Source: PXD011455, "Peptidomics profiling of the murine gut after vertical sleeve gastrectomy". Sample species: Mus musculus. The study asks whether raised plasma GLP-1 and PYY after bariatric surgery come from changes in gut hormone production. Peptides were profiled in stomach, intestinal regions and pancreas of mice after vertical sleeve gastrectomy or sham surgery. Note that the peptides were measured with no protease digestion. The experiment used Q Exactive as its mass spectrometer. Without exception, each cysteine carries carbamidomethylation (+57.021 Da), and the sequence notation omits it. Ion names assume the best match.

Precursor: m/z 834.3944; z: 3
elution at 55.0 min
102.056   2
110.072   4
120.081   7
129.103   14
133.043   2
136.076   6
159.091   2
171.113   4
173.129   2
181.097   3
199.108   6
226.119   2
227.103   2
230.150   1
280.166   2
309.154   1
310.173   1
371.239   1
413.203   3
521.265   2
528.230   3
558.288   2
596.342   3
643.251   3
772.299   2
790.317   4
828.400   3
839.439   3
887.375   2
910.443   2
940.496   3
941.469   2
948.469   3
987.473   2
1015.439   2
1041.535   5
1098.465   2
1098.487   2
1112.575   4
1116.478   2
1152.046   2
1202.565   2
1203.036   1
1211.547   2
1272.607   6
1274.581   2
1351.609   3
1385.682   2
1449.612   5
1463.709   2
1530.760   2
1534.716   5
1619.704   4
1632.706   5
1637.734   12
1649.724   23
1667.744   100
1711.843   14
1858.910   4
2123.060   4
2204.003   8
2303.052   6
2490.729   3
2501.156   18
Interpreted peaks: 310.173 y2, 596.342 y5, 839.439 y7, 940.496 y8, 1041.535 y9, 521.265 y9++, 1112.575 y10, 1272.607 y11, 1385.682 y12, 1711.843 y16, 1858.910 y17, 987.473 y18++, 2204.003 y20, 2303.052 y21, 1152.046 y21++, 1202.565 y22++, 199.108 b2, 413.203 b4, 528.230 b5, 643.251 b6, 790.317 b7, 887.375 b8, 1015.439 b10, 1116.478 b11, 181.097 b2-H2O, 280.166 b3-H2O, 1098.465 b11-H2O, 1211.547 b12-H2O, 171.113 a2, 828.400 precursor-H2O+++, 2501.156 precursor, 226.119 PAG internal, 120.081 Imm-F, 133.043 Imm-C(cam), 136.076 Imm-Y, 159.091 Imm-W
Rank 1: PTVDDDFPAGTLCATTGWGKTKY (very high, 99%)
PTMs: only the fixed ones
Chemical formula: C111H165N27O37S
Monoisotopic mass: 2500.1580 Da
Intensity explained: 41%
Protein's organism: Mus musculus